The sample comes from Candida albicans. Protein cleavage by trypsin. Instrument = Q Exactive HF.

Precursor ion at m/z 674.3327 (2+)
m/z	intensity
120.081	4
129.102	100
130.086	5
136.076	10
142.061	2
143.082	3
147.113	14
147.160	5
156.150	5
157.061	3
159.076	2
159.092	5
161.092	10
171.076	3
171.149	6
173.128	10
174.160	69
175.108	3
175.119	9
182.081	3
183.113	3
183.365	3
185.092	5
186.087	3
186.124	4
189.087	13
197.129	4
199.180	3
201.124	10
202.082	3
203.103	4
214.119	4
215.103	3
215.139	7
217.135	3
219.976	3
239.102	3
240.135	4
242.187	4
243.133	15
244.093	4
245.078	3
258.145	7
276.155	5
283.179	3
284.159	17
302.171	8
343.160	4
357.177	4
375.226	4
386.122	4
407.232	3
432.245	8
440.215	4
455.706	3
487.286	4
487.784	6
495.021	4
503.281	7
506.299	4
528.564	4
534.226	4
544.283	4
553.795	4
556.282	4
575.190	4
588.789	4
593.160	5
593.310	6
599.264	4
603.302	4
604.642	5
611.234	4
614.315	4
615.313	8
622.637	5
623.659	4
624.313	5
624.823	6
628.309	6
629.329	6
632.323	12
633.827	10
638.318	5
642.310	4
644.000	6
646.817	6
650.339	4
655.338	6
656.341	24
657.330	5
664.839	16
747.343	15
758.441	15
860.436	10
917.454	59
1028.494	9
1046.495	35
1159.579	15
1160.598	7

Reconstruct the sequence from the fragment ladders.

The precursor's neutral mass is 1346.651 Da, given m/z 674.3327 and charge 2+.

y ladder as read from the C-terminus, with water plus a proton (19.018) as the base:
y1 147.113: +128.095 = K
y2 276.155: +129.042 = E
y3 375.226: +99.071 = V
y4 432.245: +57.019 = G
y5 503.281: +71.036 = A
y6 632.323: +129.042 = E
y7 747.343: +115.020 = D
y8 860.436: +113.093 = L/I
y9 917.454: +57.018 = G
y10 1046.495: +129.041 = E
y11 1159.579: +113.084 = L/I
Gap between the last y ion and the whole peptide (MH+): 188.08 = a mass that would fit G + M, or S + T

b series, read from the N-terminus, starting from a proton (1.007):
b2 189.087: +188.080 = a mass that would fit G + M, or S + T
b3 302.171: +113.084 = L/I

So far the sequence reads {188.080}LEGLDEAGVEK, with masses in place of the unread parts. I and L are not distinguished.

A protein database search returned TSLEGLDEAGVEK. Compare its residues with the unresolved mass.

188.080 Da is TS, whose residues add up to 188.080.
Peptide mass: 1346.657 Da (calculated).

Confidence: confident, 99%
Assignments:
147.11	y1
276.16	y2
375.23	y3
432.25	y4
503.28	y5
632.32	y6
747.34	y7
860.44	y8
917.45	y9
1046.50	y10
1159.58	y11
189.09	b2
302.17	b3
129.10	y1-H2O
130.09	y1-NH3
258.15	y2-H2O
614.32	y6-H2O
1028.49	y10-H2O
171.08	b2-H2O
284.16	b3-H2O
161.09	a2
357.18	int. EAGV